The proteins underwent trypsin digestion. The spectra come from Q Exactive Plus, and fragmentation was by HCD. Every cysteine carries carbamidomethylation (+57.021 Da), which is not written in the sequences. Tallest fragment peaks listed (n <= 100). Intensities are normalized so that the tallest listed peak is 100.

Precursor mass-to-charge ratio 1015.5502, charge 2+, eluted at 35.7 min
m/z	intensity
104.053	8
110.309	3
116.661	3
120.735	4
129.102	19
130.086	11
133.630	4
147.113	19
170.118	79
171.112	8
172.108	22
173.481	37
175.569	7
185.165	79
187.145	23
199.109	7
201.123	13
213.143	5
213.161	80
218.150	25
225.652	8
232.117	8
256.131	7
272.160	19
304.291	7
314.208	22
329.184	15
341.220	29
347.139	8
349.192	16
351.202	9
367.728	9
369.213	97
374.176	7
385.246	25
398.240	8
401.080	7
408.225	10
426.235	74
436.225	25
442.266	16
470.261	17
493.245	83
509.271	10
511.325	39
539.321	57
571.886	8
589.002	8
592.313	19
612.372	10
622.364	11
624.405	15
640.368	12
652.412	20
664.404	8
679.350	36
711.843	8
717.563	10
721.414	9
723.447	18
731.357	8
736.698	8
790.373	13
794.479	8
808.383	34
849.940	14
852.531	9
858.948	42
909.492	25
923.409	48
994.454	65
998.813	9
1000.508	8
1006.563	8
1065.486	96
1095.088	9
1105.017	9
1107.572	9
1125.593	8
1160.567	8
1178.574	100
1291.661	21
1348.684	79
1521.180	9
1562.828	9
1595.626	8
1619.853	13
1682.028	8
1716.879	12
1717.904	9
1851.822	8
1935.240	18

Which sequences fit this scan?
IVTPGK[hydroxyisobutyryl]GILAADESVGSMAK, 0.90

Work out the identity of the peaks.
104.053  imm. M
129.102  y1-H2O
130.086  y1-NH3
147.113  y1
171.112  internal-GI
185.165  a2
199.109  internal-TP
201.123  y2-NH3
213.161  b2
218.150  y2
256.131  internal-TPG
272.160  internal-GK[hydroxyisobutyryl]
314.208  b3
329.184  internal-GK[hydroxyisobutyryl]G
347.139  internal-GSMA
349.192  y3
369.213  internal-PGK[hydroxyisobutyryl]
385.246  internal-K[hydroxyisobutyryl]GI
426.235  internal-PGK[hydroxyisobutyryl]G
436.225  y4
442.266  internal-GK[hydroxyisobutyryl]GI
470.261  internal-TPGK[hydroxyisobutyryl]
493.245  y5
539.321  internal-PGK[hydroxyisobutyryl]GI
592.313  y6
664.404  b6-H2O
679.350  y7
790.373  y8-H2O
808.383  y8
849.940  y17-H2O^2
852.531  b8
858.948  y17^2
923.409  y9
994.454  y10
1065.486  y11
1160.567  y12-H2O
1178.574  y12
1291.661  y13
1348.684  y14
1562.828  y15
1619.853  y16
1716.879  y17

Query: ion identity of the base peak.
Ion: y12. m/z: 1178.574. Corresponds to the last 12 residues (LAADESVGSMAK), charge 1+.

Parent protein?
Fructose-bisphosphate aldolase C (Aldoc, P05063), residues 23 to 42.

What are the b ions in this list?
b2, b3 and b8.

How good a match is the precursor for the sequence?
Since the calculated m/z is 1015.5455, the error works out to +4.6 ppm.